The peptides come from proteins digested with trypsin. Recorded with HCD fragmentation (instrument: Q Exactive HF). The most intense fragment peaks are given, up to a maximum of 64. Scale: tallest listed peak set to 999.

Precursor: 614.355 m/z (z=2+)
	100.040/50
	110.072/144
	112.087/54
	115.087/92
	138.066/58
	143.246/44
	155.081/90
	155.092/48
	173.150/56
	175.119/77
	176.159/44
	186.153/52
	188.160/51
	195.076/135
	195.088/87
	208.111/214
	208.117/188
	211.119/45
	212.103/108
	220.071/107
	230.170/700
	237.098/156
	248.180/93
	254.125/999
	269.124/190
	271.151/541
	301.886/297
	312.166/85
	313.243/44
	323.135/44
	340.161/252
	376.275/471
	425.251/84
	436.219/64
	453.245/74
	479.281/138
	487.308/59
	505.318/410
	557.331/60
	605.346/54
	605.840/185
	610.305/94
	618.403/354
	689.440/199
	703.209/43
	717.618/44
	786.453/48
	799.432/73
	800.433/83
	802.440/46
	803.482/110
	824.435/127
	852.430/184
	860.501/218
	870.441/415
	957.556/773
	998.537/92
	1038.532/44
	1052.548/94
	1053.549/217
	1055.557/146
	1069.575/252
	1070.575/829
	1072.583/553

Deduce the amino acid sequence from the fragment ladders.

With m/z 614.355 and charge 2+, the precursor has a neutral mass of 1226.695 Da.

y series from the C-terminal end, starting value H2O + H+ (19.018):
y1 376.275: +357.257 = K(+229.16)
y2 505.318: +129.043 = E
y3 618.403: +113.085 = L/I
y4 689.440: +71.037 = A
y5 803.482: +114.042 = N
y6 860.501: +57.019 = G
y7 957.556: +97.055 = P
Mass difference, last y ion to MH+: 270.15 = a gap (could be N + R, in either order)

For the b series, read from the N-terminus and start from a proton (1.007):
b2 271.151: +270.144 = a gap (could be N + R, in either order)
b 610.305: +339.154 = residues not identified by this step
b 852.430: +242.125 = a gap (could be E + L/I, in either order)
Interval from the last b ion to the full peptide (MH+ less H2O): 357.26 = K(+229.16)

Putting the steps together: <gap 270.144>PGNALEK(tmt). This is not a full sequence. Mass does not tell L from I, so L stands for either.

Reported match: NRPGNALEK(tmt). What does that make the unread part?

270.144 = NR (calculated 270.144)
The whole peptide comes to 1226.693 Da, against 1226.695 measured.

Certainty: high
Assignments: 112.087 Imm-R-NH3, 155.081 internal-PG, 230.170 intact tag, 254.125 b2-NH3, 269.124 internal-PGN, 271.151 b2, 340.161 internal-PGNA, 376.275 y1, 453.245 internal-PGNAL, 479.281 y7²⁺, 487.308 y2-H2O, 505.318 y2, 557.331 y8²⁺, 605.346 p-H2O²⁺, 605.840 p-NH3²⁺, 610.305 b6, 618.403 y3, 689.440 y4, 786.453 y5-NH3, 803.482 y5, 824.435 a8, 852.430 b8, 860.501 y6, 957.556 y7